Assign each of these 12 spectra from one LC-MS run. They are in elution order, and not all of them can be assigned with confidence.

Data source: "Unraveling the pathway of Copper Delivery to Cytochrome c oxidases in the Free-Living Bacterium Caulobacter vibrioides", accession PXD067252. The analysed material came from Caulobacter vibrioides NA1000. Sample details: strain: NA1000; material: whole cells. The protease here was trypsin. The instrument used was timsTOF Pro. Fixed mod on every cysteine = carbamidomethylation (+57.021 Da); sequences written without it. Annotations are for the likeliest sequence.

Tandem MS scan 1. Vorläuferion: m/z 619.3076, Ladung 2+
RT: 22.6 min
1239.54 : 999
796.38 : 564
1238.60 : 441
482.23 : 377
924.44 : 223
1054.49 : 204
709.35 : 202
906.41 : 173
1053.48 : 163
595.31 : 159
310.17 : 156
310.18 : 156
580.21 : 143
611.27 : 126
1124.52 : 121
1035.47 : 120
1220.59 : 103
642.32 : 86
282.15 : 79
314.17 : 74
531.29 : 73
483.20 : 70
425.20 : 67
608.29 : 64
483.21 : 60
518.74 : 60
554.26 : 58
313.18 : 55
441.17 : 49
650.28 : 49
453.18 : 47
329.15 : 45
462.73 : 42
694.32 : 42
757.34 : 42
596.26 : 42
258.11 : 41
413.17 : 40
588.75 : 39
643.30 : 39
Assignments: y2 at 310.17, y3 at 425.20, y4 at 482.23, y5 at 595.31, y6 at 709.35, y7 at 796.38, y8 at 924.44, y8²⁺ at 462.73, y9 at 1053.48, y10 at 1124.52, b3 at 314.17, b6 at 643.30, y9-H2O at 1035.47, y9-NH3²⁺ at 518.74, y10-NH3²⁺ at 554.26, EQ internal at 258.11, AEQ internal at 329.15
Top hit: LAEQSNLGDYK (99%)
Calculated mass: 1236.5986 Da
Share of listed intensity explained: 44%
Source protein: DUF4139 domain-containing protein (CCNA_01089, A0A0H3C7A5)
Neutral mass: 1236.601 Da

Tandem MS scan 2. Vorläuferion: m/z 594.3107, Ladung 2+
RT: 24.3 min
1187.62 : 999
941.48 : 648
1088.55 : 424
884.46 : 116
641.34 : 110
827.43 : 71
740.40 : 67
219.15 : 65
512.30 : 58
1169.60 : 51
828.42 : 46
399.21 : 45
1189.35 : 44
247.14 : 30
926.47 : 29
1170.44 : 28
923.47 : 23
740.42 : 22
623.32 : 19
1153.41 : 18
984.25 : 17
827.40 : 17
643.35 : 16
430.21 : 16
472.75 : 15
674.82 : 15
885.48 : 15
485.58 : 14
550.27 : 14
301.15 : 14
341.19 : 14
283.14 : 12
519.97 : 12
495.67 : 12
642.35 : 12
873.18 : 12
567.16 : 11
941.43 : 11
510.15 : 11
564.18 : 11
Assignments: y3 at 399.21, y4 at 512.30, y5 at 641.34, y6 at 740.40, y7 at 827.43, y8 at 884.46, y9 at 941.48, y10 at 1088.55, b2 at 247.14, b9 at 926.47, y5-H2O at 623.32, y9-H2O at 923.47, b5-H2O at 430.21, a2 at 219.15, precursor at 1187.62, GGSV internal at 301.15
Top hit: VFGGSVELHSR (99%)
Calculated mass: 1186.6095 Da
Share of listed intensity explained: 86%
Source protein: TonB-dependent outer membrane channel HutA (hutA, A0A0H3CA06)
Neutral mass: 1186.607 Da

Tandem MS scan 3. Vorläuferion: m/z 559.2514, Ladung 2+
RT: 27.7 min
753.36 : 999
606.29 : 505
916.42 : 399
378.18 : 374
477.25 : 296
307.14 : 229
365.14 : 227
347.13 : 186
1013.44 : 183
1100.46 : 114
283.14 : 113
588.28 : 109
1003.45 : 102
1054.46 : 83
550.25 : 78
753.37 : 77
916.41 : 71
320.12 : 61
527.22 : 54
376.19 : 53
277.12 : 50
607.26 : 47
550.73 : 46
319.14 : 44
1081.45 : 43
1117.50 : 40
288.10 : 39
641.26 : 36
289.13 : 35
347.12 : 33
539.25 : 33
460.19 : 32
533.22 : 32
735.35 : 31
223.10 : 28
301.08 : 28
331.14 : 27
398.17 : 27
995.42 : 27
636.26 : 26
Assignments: y2 at 307.14, y3 at 378.18, y4 at 477.25, y5 at 606.29, y6 at 753.36, y7 at 916.42, y8 at 1003.45, b3 at 365.14, b5 at 641.26, y2-H2O at 289.13, y5-H2O at 588.28, y6-H2O at 735.35, b3-H2O at 347.13, precursor-H2O²⁺ at 550.25, precursor at 1117.50, FE internal at 277.12, VAC internal at 331.14, FEV internal at 376.19, SYF internal at 398.17, EVAC internal at 460.19, YFEV internal at 539.25
Top hit: NSYFEVACK (99%)
Calculated mass: 1116.4910 Da
Share of listed intensity explained: 77%
Source protein: Uncharacterized protein (CCNA_00398, A0A0H3C6R0)
Neutral mass: 1116.488 Da

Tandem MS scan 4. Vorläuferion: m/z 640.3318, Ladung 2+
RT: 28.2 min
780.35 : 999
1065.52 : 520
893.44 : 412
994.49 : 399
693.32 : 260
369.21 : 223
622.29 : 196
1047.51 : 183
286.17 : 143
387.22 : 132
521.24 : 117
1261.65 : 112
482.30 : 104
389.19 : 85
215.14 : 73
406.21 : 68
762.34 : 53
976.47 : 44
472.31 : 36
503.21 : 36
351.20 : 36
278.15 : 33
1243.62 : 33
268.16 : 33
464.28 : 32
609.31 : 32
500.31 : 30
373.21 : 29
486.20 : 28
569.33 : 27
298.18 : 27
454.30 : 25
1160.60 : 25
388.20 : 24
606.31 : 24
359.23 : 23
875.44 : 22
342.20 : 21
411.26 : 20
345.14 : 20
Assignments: y2 at 278.15, y3 at 406.21, y4 at 521.24, y5 at 622.29, y6 at 693.32, y7 at 780.35, y8 at 893.44, y9 at 994.49, y10 at 1065.52, b2 at 215.14, b3 at 286.17, b4 at 387.22, b5 at 500.31, y3-H2O at 388.20, y3-NH3 at 389.19, y7-H2O at 762.34, y8-H2O at 875.44, y9-H2O at 976.47, y10-H2O at 1047.51, y11-H2O at 1160.60, b3-H2O at 268.16, b4-H2O at 369.21, b5-H2O at 482.30, b6-H2O at 569.33, a4 at 359.23, a5 at 472.31, TDQ internal at 345.14, ATIS internal at 373.21
Top hit: TLATISATDQMK (99%)
Calculated mass: 1278.6490 Da
Share of listed intensity explained: 91%
Source protein: Acetylornithine aminotransferase 1 (argD1, Q9AAL3)
Neutral mass: 1278.649 Da

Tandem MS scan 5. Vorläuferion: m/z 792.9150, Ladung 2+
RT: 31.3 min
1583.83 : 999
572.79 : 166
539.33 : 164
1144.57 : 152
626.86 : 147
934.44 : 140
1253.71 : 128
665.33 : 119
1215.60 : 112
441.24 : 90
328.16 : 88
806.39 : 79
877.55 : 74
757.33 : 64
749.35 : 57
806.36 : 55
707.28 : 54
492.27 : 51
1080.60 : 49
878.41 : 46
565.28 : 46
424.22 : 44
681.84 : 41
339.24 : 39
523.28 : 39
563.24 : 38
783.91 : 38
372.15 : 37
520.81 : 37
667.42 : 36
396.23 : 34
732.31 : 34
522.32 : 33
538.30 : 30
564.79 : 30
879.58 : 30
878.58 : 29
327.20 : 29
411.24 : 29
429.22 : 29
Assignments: y7 at 749.35, y8 at 806.39, y9 at 934.44, y11 at 1144.57, y11²⁺ at 572.79, y12 at 1215.60, y13²⁺ at 665.33, b5 at 441.24, b6 at 538.30, b5-NH3 at 424.22, precursor-H2O²⁺ at 783.91
Top hit: AAINAPIQGAAADVM(ox)R (90%)
Calculated mass: 1583.8090 Da
Share of listed intensity explained: 29%
Source protein: DNA polymerase I (polA, A0A0H3CCK5)
Neutral mass: 1583.815 Da

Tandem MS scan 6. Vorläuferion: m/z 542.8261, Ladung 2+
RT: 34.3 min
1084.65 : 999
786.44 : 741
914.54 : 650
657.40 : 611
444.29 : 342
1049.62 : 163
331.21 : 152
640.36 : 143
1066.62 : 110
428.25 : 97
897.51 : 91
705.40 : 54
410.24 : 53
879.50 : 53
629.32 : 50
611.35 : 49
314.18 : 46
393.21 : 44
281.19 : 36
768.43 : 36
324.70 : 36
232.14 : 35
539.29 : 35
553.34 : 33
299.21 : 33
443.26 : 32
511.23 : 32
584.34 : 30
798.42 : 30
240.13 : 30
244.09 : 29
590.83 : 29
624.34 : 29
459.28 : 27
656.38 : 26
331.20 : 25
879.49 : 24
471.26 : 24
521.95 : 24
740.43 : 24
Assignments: y6 at 657.40, y9 at 914.54, b5 at 428.25, y9-NH3 at 897.51, b5-H2O at 410.24, precursor at 1084.65, KGL internal at 299.21
Top hit: VALSGPKGLSR (60%)
Neutral mass: 1083.638 Da

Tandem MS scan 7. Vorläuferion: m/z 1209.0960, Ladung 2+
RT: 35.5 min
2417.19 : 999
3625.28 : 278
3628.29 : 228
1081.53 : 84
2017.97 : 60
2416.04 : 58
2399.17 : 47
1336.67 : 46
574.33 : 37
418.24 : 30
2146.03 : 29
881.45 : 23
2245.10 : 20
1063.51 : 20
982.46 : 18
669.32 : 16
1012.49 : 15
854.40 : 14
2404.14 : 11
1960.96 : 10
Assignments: y4 at 418.24, y6 at 574.33, y9 at 881.45, y10 at 1012.49, y13 at 1336.67, y19 at 1960.96, y20 at 2017.97, y21 at 2146.03, y22 at 2245.10, b7 at 669.32, b9 at 854.40, b10 at 982.46, b11 at 1081.53, b11-H2O at 1063.51, precursor at 2417.19
Top hit: ATVQGPDGQQVPVQMGSYGVGVSR (99%)
Calculated mass: 2416.1805 Da
Share of listed intensity explained: 70%
Source protein: Proline--tRNA ligase (proS, B8GWT1)
Neutral mass: 2416.177 Da

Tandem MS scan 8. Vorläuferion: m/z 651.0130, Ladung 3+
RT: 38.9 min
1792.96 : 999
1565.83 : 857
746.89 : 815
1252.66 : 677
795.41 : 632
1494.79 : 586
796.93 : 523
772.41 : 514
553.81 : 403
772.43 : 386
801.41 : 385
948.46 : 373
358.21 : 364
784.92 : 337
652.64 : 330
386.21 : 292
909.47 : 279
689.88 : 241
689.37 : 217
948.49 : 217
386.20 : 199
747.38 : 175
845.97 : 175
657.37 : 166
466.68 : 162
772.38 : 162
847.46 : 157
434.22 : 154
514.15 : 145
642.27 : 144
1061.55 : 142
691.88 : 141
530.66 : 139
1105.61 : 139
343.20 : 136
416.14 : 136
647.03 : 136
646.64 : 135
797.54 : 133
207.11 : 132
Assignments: y4 at 434.22, y7 at 772.43, y8 at 909.47, y10 at 1105.61, y11 at 1252.66, y13 at 1494.79, y14 at 1565.83, y17 at 1792.96, b5 at 386.21, y6-H2O at 657.37, a5 at 358.21
Top hit: SAGGIALEFPVHPIQETGK (90%)
Calculated mass: 1950.0211 Da
Share of listed intensity explained: 39%
Source protein: Dihydroxy-acid dehydratase (CA606_06105, A0A290MWG7)
Neutral mass: 1950.017 Da

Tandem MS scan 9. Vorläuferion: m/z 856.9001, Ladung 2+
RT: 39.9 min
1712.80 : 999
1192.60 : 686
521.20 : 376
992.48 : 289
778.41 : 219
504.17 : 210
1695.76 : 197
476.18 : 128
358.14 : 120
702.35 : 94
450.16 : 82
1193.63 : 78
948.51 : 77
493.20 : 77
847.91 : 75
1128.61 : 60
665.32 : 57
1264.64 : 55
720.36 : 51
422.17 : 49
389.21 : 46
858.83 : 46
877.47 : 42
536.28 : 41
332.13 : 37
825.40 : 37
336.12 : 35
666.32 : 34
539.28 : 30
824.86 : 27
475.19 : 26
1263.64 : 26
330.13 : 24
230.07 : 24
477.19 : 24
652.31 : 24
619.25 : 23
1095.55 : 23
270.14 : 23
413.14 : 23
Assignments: y3 at 389.21, y4 at 536.28, y5 at 665.32, y6 at 778.41, y7 at 877.47, y8 at 948.51, y9 at 1095.55, y10 at 1192.60, y11 at 1263.64, b3 at 336.12, b4 at 450.16, b5 at 521.20, y9-H2O²⁺ at 539.28, y10-CH4SO at 1128.61, b5-NH3 at 504.17, a4 at 422.17, a5 at 493.20, precursor-H2O²⁺ at 847.91, GDNA internal at 358.14
Top hit: YGDNAPM(ox)AVIEFVDR (99%)
Calculated mass: 1711.7876 Da
Share of listed intensity explained: 51%
Source protein: Large ribosomal subunit protein bL17 (rplQ, B8H4G0)
Neutral mass: 1711.786 Da

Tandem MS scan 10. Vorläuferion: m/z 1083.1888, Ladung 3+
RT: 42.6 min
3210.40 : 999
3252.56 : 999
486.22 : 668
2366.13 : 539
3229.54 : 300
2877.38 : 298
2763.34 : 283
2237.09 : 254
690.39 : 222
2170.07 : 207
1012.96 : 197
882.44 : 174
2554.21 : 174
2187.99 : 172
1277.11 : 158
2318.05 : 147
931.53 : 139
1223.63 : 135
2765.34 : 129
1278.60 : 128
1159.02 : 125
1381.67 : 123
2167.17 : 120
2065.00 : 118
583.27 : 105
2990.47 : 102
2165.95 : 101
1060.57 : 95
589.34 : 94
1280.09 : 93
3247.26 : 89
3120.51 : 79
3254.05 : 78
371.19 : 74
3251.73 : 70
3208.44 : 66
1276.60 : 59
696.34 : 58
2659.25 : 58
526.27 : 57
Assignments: y5 at 589.34, y6 at 690.39, y9 at 931.53, y10 at 1060.57, y11 at 1223.63, y19 at 2065.00, y21 at 2237.09, y22 at 2366.13, y23²⁺ at 1276.60, y25²⁺ at 1381.67, y26 at 2877.38, y27 at 2990.47, b4 at 371.19, b5 at 486.22, b6 at 583.27, b8 at 882.44, b19²⁺ at 1012.96, b20 at 2187.99, b21²⁺ at 1159.02, b25 at 2659.25, PLWE internal at 526.27, y23²⁺ isotope at 1277.11
Top hit: GAELDPLWETADADRGNNVYEGAITPMTLK (90%)
Calculated mass: 3246.5503 Da
Share of listed intensity explained: 49%
Source protein: Membrane alanine aminopeptidase (CCNA_01202, A0A0H3C5Y0)
Neutral mass: 3246.545 Da

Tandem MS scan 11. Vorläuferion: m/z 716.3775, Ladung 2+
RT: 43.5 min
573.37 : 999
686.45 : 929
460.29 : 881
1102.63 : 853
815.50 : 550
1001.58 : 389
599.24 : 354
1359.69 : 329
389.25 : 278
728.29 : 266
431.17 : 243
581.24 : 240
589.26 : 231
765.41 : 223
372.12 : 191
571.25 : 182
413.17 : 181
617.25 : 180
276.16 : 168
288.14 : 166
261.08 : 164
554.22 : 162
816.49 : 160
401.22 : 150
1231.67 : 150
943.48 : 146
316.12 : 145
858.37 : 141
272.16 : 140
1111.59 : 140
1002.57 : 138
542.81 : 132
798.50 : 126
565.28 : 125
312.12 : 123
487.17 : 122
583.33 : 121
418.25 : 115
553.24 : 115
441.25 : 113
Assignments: y2 at 276.16, y3 at 389.25, y4 at 460.29, y5 at 573.37, y6 at 686.45, y7 at 815.50, y8 at 1001.58, y9 at 1102.63, y10 at 1231.67, b4 at 431.17, b5 at 617.25, y9-H2O²⁺ at 542.81, b3-H2O at 312.12, b4-H2O at 413.17, b5-H2O at 599.24, b6-H2O at 728.29, a5 at 589.26
Top hit: EAETWELLALTR (99%)
Calculated mass: 1430.7405 Da
Share of listed intensity explained: 65%
Source protein: Bifunctional glutamine synthetase adenylyltransferase/adenylyl-removing enzyme (glnE, Q9A4S7)
Neutral mass: 1430.740 Da

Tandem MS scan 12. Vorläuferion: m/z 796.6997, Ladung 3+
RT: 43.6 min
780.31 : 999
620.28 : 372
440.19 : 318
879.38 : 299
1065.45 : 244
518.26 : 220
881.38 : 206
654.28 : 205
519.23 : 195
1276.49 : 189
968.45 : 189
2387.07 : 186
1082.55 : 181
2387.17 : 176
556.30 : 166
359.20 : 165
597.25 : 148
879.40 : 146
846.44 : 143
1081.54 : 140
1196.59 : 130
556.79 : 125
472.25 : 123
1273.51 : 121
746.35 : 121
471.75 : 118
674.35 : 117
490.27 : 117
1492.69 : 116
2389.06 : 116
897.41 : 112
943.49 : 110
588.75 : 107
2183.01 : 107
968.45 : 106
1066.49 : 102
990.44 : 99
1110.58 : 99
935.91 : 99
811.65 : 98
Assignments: y3 at 359.20, y4 at 519.23, y5 at 620.28, y6 at 780.31, y7 at 879.38, y7²⁺ at 440.19, y9 at 1065.45, y10²⁺ at 597.25, y11²⁺ at 654.28, y13²⁺ at 746.35, y16²⁺ at 935.91, b5 at 518.26, b8 at 897.41, b9 at 968.45, b10 at 1081.54, y10-NH3²⁺ at 588.75, b8-H2O at 879.40, b14-NH3 at 1492.69, a5 at 490.27, b10 isotope at 1082.55
Top hit: ALEGFTMFALNQGEVCTCPSR (99%)
Calculated mass: 2387.0708 Da
Share of listed intensity explained: 63%
Source protein: Aldehyde dehydrogenase (CCNA_03695, A0A0H3CCV8)
Neutral mass: 2387.077 Da